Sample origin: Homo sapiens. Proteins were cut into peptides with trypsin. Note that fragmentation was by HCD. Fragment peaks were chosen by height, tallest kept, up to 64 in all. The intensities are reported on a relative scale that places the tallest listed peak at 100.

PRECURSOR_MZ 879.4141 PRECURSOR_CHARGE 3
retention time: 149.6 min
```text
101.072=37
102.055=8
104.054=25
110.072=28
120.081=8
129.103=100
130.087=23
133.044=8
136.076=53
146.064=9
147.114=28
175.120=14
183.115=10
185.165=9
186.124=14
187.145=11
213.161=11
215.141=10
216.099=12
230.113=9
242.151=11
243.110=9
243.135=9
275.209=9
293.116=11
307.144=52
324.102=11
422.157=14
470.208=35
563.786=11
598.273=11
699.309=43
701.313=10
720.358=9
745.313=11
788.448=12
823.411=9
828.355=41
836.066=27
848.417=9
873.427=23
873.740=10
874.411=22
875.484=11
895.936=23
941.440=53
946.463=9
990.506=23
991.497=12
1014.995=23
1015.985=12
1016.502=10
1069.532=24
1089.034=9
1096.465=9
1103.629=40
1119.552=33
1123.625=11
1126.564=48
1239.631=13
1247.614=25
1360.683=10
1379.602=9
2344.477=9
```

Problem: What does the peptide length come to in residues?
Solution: It contains 22 residues.

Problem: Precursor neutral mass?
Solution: Evaluating 3 × (m/z − 1.00728) gives 2635.220 Da.

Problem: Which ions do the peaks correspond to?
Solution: immonium Q 101.07, immonium E 102.06, immonium M 104.05, immonium H 110.07, immonium F 120.08, y1-H2O 129.10, y1-NH3 130.09, immonium C(cam) 133.04, immonium Y 136.08, y1 147.11, int(GK) 186.12, int(TL-CO) 187.15, int(TL) 215.14, int(SQ) 216.10, int(TQ) 230.11, int(QN) 243.11, int(LE) 243.14, y2 307.14, int(YC(cam)) 324.10, y3 470.21, y9++ 563.79, y4 598.27, y5 699.31, b6 745.31, y6 828.36, prec-NH3+++ 873.74, y15++ 895.94, y7 941.44, y16++ 946.46, y17++ 1015.00, y8 1069.53, b9 1096.47, y9 1126.56, y10 1239.63

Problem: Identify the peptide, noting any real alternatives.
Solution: MSQNFHTSYAETLGKLETQYC(cam)K (0.99)

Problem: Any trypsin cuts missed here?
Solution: n = 1; after K15.

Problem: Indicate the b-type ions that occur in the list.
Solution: b6 and b9.

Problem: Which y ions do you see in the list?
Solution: y1, y2, y3, y4, y5, y6, y7, y8, y9, y10, y15, y16 and y17.

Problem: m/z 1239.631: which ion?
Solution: The m/z 1239.631 peak is y10, meaning the last 10 residues (LGKLETQYCK), charge 1+.